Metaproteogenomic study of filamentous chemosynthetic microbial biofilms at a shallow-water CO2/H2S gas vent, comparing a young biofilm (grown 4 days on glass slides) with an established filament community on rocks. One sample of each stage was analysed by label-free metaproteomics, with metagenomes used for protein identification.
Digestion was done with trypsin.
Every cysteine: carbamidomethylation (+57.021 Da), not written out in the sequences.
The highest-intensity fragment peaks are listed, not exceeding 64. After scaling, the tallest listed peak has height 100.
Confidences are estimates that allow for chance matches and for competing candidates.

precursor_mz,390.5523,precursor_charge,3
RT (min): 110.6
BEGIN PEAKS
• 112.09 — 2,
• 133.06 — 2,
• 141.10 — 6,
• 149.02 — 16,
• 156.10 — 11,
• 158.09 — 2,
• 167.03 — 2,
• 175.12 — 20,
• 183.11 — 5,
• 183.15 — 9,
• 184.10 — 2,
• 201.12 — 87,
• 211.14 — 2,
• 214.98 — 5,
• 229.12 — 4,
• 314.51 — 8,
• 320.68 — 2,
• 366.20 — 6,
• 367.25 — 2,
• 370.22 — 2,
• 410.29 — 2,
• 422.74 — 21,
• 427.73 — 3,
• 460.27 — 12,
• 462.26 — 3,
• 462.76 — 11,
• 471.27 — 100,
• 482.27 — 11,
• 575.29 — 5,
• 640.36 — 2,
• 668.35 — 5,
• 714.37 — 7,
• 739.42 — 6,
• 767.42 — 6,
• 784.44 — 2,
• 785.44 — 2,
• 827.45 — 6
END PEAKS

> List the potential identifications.
DIPIRDWVR
How sure: very high

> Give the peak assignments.
- 471.27: y7++
- 201.12: a2
- 422.74: y6++
- 175.12: y1
- 460.27: y3
- 462.76: y7-NH3++
- 482.27: int(PIRD)
- 183.15: int(IP-CO)
- 314.51: y7+++
- 714.37: y5-NH3
- 827.45: y6-NH3
- 366.20: y5++
- 767.42: int(PIRDWV)
- 668.35: int(PIRDW)
- 575.29: y4
- 229.12: b2
- 462.26: y7-H2O++
- 367.25: int(PIR)
- 158.09: y1-NH3
- 211.14: int(IP)
- 112.09: imm(R-NH3)